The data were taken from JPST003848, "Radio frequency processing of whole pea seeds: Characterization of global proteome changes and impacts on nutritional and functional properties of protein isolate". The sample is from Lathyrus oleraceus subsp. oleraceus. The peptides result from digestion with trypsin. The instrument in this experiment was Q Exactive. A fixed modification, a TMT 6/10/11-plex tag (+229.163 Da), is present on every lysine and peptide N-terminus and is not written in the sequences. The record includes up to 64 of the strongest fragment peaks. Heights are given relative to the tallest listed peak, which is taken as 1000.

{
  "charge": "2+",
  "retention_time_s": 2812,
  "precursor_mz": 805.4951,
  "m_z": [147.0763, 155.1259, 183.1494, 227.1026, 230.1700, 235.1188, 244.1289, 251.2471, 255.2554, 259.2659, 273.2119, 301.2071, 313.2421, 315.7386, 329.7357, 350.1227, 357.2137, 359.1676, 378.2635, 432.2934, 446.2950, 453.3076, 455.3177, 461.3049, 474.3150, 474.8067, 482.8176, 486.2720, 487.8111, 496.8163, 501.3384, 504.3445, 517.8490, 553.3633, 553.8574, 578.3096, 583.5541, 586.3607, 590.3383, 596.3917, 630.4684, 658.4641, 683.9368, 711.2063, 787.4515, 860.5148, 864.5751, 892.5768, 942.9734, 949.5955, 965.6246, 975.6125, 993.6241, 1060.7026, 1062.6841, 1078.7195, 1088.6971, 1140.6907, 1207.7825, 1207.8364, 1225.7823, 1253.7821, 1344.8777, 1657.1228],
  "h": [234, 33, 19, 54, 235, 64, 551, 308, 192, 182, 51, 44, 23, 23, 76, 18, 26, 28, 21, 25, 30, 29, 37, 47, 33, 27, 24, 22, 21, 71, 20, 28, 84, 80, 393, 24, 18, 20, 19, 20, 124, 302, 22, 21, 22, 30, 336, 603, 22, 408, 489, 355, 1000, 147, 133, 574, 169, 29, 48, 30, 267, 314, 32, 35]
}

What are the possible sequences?
* AKPHTIFLPQ	0.99

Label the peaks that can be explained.
147.0763: y1
244.1289: y2
357.2137: y3
301.2071: b1
658.4641: b2
892.5768: b4
993.6241: b5
553.8574: b6 2+
1253.7821: b7
683.9368: b8 2+
227.1026: y2-NH3
486.2720: y4-H2O
975.6125: b5-H2O
1088.6971: b6-H2O
273.2119: a1
630.4684: a2
965.6246: a5
1225.7823: a7
235.1188: internal-PH
455.3177: internal-KP
230.1700: tag ion